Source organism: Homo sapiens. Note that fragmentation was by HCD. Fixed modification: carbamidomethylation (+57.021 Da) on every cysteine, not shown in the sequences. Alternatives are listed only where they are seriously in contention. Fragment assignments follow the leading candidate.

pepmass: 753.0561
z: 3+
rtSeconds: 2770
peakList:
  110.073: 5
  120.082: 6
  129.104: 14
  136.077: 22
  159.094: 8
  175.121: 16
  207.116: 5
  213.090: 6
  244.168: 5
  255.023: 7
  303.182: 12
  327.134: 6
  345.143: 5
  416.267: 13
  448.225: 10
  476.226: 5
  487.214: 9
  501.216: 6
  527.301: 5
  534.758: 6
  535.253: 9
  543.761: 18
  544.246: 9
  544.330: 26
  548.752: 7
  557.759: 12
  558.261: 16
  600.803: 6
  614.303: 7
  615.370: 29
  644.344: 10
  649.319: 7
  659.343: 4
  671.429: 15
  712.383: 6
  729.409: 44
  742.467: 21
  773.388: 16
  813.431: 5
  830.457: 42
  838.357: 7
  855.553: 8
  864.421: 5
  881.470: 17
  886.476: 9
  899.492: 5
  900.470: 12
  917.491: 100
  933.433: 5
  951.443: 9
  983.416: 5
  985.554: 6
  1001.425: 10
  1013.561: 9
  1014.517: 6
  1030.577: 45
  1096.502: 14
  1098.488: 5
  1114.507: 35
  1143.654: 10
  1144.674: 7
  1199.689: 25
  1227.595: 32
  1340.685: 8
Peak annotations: y1 +R at 175.12, y2 +Q at 303.18, y3 +L at 416.27, y4 +Q at 544.33, y5 +A at 615.37, y6 +N at 729.41, y7 +T at 830.46, y8 +S at 917.49, y9 +L at 1030.58, y10 +L at 1143.65, b5 at 649.32, b8 +TNS at 951.44, b8^2 at 476.23, b9 +Y at 1114.51, b9^2 at 557.76, b10 +L at 1227.60, b10^2 at 614.30, b11 +L at 1340.69, y4-NH3 at 527.30, y6-NH3 at 712.38, y7-NH3 at 813.43, y8-NH3 at 900.47, b8-H2O at 933.43, b9-H2O at 1096.50, b9-H2O^2 at 548.75, internal PD at 213.09, immonium H at 110.07, immonium Y at 136.08, immonium W at 159.09, b9^2 iso1 at 558.26
Call: LPDWHTNSYLLSTNAQLQR (99%)
Modified residues: none; Mass error: +7.9 ppm; Explained intensity: 64%; Source protein: Tektin-2 (TEKT2, Q9UIF3); Location: 14-32; Protein's organism: Homo sapiens; Neutral mass: 2256.146 Da